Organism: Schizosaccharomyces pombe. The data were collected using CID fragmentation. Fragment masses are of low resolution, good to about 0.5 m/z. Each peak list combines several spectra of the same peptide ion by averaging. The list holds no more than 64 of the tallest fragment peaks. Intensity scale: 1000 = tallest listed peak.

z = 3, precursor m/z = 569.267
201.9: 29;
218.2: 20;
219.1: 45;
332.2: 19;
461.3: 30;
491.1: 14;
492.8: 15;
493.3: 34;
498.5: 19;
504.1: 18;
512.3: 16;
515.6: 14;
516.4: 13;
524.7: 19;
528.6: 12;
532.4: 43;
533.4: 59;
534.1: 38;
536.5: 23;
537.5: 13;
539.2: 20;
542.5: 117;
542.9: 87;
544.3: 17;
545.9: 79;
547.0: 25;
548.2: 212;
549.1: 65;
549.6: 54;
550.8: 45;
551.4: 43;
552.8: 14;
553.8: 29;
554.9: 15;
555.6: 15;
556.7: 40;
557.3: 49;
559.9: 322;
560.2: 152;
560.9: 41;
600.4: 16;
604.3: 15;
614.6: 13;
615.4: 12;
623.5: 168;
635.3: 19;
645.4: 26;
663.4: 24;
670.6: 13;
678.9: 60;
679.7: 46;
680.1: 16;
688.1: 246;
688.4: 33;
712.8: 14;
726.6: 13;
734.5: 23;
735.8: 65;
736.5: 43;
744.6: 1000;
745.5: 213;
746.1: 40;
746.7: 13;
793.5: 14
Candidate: AM[Oxidation]LEFINHADSNEAK (prob. 0.99)
Modifications: oxidation on M2; Formula: C72H112N20O26S; Cleavages seen: 7 of 14
What each peak is: [(218.2, "y2"), (548.2, "y5"), (663.4, "y6"), (734.5, "y7"), (493.3, "y9 2+"), (688.1, "y12 2+"), (744.6, "y13 2+"), (219.1, "b2"), (623.5, "y11 2+ or b11 2+"), (549.1, "y5 isotope")]